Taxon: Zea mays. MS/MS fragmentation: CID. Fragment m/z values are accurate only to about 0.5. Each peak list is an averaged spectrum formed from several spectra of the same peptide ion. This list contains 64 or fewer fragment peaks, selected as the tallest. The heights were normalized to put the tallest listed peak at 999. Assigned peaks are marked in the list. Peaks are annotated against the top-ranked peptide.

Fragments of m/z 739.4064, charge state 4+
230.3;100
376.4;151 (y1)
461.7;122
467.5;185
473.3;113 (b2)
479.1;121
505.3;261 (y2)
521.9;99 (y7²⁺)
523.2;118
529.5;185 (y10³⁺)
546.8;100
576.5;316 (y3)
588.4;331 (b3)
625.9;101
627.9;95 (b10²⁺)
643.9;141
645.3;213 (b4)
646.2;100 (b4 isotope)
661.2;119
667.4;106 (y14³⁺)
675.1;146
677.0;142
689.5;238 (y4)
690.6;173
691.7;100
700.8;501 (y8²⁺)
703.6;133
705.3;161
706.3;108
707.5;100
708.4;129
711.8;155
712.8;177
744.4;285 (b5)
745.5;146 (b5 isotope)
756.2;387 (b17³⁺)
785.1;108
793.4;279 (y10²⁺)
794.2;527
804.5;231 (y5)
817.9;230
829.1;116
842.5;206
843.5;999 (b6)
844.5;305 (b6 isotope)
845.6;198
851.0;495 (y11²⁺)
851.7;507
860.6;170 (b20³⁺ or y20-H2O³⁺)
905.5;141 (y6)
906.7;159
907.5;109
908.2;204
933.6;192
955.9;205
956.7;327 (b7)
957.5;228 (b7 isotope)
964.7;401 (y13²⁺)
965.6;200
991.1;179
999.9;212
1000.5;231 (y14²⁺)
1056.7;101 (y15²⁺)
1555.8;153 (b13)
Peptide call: [TMT6plex]-QDDGVVIANIDADK[TMT6plex]HTDLAEK[TMT6plex]
Assignment confidence: 0.99
PTMs: a TMT 6/10/11-plex tag on the N-terminus, a TMT 6/10/11-plex tag on K14 and a TMT 6/10/11-plex tag on K21; Formula: C119[13C]12H215N30[15N]3O43; Calculated monoisotopic mass: 2953.5965 Da; Share of listed intensity explained: 56%; Bonds covered: 17 of 20